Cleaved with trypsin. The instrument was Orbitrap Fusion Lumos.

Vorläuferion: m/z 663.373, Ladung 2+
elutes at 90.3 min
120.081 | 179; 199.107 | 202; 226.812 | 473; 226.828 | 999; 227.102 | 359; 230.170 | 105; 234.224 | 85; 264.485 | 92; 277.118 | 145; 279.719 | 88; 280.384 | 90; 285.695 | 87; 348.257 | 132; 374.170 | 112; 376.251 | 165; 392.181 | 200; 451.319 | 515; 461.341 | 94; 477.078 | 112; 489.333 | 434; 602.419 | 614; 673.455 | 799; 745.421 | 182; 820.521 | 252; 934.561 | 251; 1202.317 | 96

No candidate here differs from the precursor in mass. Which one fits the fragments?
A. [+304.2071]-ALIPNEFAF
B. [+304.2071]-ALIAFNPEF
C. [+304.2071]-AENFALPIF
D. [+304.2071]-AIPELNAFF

The answer is B. How many b and y ions does each candidate match? 3 for A, 7 for B, 1 for C and 2 for D.

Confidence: firm, 99%
Fragment assignments: {"120.08": "imm. F", "199.11": "int PE-CO", "227.10": "int PE", "277.12": "y2-H2O", "348.26": "a1", "374.17": "y3-H2O", "376.25": "b1", "392.18": "y3", "461.34": "a2", "489.33": "b2", "602.42": "b3", "673.46": "b4", "820.52": "b5", "934.56": "b6"}